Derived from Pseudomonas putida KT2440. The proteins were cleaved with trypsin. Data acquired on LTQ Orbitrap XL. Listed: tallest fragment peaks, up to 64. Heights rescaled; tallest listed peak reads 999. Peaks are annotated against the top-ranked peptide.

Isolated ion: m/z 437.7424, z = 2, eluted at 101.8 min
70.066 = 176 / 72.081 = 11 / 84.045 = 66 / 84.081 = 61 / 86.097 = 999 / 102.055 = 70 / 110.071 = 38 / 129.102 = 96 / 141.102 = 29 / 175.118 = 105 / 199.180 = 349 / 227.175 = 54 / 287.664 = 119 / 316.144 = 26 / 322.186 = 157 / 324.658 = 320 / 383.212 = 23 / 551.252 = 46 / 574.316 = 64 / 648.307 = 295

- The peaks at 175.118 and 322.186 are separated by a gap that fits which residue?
  The step is 147.068; phenylalanine (F) has residue mass 147.068 and matches it.

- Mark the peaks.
  175.118 = y(1) +R, 322.186 = y(2) +F, 551.252 = y(4) +ND, 648.307 = y(5) +P, 324.658 = y(5)²⁺, 227.175 = b(2) +LL, 316.144 = y(5)-NH3²⁺, 199.180 = a(2), 70.066 = P immonium, 86.097 = L/I immonium

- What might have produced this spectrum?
  #1 LLPNDFR (probable)

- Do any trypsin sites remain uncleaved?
  Missed cleavages: none.